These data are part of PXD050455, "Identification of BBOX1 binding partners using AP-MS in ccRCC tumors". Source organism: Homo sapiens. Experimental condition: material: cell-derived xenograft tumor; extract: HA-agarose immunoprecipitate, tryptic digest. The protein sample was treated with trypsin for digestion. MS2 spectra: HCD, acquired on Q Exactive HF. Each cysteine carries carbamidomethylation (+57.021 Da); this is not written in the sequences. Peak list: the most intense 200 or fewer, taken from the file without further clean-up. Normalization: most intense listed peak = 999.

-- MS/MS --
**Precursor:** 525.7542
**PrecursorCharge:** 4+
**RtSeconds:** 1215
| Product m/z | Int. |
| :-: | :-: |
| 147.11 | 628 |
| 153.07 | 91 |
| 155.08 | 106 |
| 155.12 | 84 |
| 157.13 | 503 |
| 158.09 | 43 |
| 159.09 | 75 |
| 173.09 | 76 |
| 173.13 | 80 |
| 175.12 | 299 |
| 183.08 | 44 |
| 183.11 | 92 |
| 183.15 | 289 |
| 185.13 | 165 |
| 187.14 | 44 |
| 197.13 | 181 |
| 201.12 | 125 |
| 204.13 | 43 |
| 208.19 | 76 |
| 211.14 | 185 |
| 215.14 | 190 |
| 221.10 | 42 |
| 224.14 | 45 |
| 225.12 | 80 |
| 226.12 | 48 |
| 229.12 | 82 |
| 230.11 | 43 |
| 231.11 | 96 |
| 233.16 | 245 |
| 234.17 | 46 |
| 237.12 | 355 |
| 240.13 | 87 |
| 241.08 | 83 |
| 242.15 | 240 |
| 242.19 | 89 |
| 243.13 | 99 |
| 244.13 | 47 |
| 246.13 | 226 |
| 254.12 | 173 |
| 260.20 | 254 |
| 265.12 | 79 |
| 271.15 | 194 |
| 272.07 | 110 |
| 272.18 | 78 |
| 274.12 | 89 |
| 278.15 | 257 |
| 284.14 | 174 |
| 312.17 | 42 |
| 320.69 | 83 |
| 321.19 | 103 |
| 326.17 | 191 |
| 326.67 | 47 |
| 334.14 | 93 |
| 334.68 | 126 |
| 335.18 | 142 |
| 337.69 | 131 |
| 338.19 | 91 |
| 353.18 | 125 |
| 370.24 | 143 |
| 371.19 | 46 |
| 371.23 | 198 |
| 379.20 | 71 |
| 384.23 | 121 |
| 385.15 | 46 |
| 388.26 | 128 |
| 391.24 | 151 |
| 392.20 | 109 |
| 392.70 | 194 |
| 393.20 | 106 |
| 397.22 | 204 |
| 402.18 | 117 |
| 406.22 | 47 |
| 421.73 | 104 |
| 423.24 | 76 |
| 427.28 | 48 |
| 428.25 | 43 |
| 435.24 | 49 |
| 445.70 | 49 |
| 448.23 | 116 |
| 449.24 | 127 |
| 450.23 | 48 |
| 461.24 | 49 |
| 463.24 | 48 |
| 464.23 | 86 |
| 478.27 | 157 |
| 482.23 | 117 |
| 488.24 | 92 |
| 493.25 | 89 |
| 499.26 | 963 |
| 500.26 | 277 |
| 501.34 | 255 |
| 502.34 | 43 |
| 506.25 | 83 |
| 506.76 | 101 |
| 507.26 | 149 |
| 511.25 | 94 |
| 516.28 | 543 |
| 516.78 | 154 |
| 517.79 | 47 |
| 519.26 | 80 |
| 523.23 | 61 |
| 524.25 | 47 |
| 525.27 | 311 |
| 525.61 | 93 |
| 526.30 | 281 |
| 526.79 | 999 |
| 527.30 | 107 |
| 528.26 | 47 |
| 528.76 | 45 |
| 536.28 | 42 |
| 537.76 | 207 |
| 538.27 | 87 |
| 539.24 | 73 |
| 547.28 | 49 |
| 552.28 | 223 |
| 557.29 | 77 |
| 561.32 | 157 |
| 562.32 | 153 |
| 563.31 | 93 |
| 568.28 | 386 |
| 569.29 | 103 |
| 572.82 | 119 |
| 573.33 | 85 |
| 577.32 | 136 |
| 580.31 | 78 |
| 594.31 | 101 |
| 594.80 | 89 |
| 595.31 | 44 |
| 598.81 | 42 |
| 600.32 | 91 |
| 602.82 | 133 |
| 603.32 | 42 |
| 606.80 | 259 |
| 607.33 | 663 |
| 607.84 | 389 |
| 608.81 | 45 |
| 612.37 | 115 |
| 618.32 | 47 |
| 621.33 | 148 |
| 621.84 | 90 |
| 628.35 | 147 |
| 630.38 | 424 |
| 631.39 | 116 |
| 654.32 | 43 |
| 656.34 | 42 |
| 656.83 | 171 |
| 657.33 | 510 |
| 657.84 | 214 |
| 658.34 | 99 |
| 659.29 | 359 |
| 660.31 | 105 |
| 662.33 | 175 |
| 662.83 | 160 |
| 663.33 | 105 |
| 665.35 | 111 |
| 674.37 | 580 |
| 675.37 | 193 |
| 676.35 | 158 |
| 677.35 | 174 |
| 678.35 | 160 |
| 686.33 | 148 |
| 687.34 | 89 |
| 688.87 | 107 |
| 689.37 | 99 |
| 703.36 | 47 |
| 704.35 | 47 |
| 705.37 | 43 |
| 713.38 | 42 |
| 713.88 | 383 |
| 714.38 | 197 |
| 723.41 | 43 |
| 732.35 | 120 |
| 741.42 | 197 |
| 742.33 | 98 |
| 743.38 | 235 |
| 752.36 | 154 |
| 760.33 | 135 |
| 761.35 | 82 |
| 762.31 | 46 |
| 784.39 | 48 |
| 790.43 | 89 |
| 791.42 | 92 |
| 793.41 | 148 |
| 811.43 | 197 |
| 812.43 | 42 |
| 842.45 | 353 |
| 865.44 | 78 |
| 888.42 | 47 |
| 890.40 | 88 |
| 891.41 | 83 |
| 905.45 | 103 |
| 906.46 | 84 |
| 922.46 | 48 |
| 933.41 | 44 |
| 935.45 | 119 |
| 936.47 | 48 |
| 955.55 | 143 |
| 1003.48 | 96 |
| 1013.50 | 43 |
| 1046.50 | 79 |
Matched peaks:
ion	m/z
y1	147.11
Imm-W	159.09
b2-NH3	254.12
b2	271.15
y2	278.15
y5 2+	337.69
y5 2+ iso1	338.19
b3	384.23
y3	391.24
internal-PWL	397.22
internal-QCL	402.18
y6 2+	406.22
b4-NH3	482.23
b4	499.26
b4 iso1	500.26
internal-PWLM	528.26
internal-CLQH	539.24
y4	577.32
y9 2+	606.80
b5	659.29
y10-NH3 2+	662.33
y10-NH3 2+ iso1	662.83
y10-NH3 2+ iso2	663.33
y5	674.37
y5 iso1	675.37
b6-H2O	742.33
b6	760.33
y6	811.43
y6 iso1	812.43
y7-NH3	922.46
Peptide candidates:
1) NRLDCTQCLQHPWLMK | 99%
PTMs: only the fixed ones
Molecular formula: C89H142N28O25S3
Calculated monoisotopic mass: 2098.9863 Da
Precursor error: +0.7 ppm
Matched intensity: 22%
Cleavages seen: 12 of 15
Protein: Myosin light chain kinase, smooth muscle (MYLK, Q15746)
Residues the ladder does not order: N1-R2, C8-Q10